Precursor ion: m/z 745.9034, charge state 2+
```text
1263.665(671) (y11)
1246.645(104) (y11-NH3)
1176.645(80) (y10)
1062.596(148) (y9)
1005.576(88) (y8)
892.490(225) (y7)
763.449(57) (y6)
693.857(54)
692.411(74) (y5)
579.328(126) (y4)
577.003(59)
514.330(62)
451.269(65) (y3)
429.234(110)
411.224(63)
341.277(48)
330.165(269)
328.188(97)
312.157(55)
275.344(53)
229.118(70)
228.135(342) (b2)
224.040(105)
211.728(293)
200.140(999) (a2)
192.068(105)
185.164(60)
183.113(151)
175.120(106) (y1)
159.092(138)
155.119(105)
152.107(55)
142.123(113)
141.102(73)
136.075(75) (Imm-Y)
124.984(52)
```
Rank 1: NISNGLEAIQYLR (99%)
Calculated mass: 1489.7889 Da
Precursor mass error: +2.2 ppm
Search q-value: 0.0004
Protein's organism: Bacillus subtilis
Neutral mass: 1489.792 Da
Residues the ladder does not order: N1-I2, Y11-L12

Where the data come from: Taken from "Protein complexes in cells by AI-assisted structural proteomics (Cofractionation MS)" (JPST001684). The biological source of the sample is Bacillus subtilis subsp. subtilis str. 168. Sample details: strain: 168. Proteins were subjected to digestion with trypsin. What were the spectra measured on? Q Exactive.